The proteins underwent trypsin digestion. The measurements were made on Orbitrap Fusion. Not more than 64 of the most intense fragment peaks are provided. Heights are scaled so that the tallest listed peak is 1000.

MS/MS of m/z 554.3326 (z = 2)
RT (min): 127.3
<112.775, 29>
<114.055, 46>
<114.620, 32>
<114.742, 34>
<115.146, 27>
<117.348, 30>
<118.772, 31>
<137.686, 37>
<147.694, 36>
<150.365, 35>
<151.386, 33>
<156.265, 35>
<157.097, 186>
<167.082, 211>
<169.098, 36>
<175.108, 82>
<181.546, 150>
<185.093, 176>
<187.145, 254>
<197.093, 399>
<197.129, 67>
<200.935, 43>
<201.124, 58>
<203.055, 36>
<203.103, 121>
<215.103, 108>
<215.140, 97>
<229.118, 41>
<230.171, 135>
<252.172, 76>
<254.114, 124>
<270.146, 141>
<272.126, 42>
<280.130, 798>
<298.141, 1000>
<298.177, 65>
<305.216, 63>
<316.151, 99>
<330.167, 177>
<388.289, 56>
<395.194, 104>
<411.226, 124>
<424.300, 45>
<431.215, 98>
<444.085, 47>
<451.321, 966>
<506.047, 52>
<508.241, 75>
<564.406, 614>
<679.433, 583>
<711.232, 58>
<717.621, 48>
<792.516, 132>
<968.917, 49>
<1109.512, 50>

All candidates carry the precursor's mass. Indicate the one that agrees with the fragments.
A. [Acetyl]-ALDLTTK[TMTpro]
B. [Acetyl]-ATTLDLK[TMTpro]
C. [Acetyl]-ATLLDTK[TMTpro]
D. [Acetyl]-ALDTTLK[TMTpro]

Chosen: B ([Acetyl]-ATTLDLK[TMTpro]).

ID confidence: secure, 99%
Fragment matches: b1 = 114.055 | int. TT-CO = 175.108 | int. TT-H2O = 185.093 | int. TL-CO = 187.145 | b2-H2O = 197.093 | int. TL-H2O = 197.129 | int. LD-CO = 201.124 | int. TT = 203.103 | b2 = 215.103 | int. TL = 215.140 | int. LD = 229.118 | b3-H2O = 298.141 | whole tag = 305.216 | b3 = 316.151 | int. TLD = 330.167 | b4-H2O = 411.226 | int. TTLD = 431.215 | y1 = 451.321 | y2 = 564.406 | y3 = 679.433 | y4 = 792.516